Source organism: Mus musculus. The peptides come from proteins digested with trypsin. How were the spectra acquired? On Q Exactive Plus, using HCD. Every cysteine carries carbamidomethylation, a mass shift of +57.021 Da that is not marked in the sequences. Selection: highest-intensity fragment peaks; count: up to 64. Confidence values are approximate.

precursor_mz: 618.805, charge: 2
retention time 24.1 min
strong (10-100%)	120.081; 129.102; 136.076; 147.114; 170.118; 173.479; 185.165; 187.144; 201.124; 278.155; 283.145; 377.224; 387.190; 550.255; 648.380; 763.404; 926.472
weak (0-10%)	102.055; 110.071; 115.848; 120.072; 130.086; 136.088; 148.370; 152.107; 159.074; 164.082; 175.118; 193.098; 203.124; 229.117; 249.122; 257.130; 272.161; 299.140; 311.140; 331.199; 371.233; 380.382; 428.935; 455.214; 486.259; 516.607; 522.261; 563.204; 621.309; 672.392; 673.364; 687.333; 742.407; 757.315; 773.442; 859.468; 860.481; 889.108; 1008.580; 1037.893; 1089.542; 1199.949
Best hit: FYYDGK[hydroxyisobutyryl]VMK
Confidence in the match: 90%
Elemental formula: C59H85N11O16S
Share of listed intensity explained: 65%
Bonds covered: 7 of 8
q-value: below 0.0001
From protein: DNA topoisomerase 1 (Top1, Q04750)
Position in protein: 242-250
Fragment ions:
m/z 120.081: imm(F)
m/z 136.076: imm(Y)
m/z 283.145: a2
m/z 926.472: y7
m/z 387.190: internal-DGK[hydroxyisobutyryl]
m/z 763.404: y6
m/z 147.114: y1
m/z 648.380: y5
m/z 377.224: y3
m/z 129.102: y1-H2O
m/z 278.155: y2
m/z 550.255: internal-YDGK[hydroxyisobutyryl]
m/z 1089.542: y8
m/z 272.161: internal-GK[hydroxyisobutyryl]
m/z 371.233: internal-GK[hydroxyisobutyryl]V
m/z 130.086: y1-NH3
m/z 486.259: internal-DGK[hydroxyisobutyryl]V
m/z 311.140: b2